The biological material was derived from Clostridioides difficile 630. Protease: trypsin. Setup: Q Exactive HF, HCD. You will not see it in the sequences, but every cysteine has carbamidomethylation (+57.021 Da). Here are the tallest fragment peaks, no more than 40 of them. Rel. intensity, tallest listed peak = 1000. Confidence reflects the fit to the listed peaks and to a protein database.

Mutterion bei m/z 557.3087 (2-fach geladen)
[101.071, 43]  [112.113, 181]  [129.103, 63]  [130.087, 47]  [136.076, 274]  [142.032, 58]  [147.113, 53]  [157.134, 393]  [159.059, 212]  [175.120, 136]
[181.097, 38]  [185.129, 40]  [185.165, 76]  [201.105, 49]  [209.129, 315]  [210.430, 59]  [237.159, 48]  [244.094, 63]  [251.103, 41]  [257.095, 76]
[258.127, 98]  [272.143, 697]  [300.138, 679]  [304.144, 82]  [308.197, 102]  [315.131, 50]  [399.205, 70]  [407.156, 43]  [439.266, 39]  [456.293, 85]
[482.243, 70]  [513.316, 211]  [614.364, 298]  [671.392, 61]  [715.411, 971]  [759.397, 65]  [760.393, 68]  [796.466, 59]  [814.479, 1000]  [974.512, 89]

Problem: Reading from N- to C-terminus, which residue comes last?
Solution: Arginine, R.

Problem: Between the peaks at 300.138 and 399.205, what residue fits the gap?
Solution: Here the gap is 99.067, a match for valine (V) with its residue mass of 99.068.

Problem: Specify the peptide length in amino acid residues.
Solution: Residue count: 10.

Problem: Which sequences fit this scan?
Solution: [Delta:H(2)C(2)]-ICVTTGPAIR
Estimated confidence: good, 85%

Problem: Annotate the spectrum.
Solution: y1 = 175.120, y4 = 456.293, y5 = 513.316, y6 = 614.364, y7 = 715.411, y8 = 814.479, y9 = 974.512, b2 = 300.138, b3 = 399.205, y4-NH3 = 439.266, y8-H2O = 796.466, b4-H2O = 482.243, a1 = 112.113, a2 = 272.143, internal AI-CO = 157.134, internal AI = 185.129

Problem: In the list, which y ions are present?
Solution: y1, y4, y5, y6, y7, y8 and y9.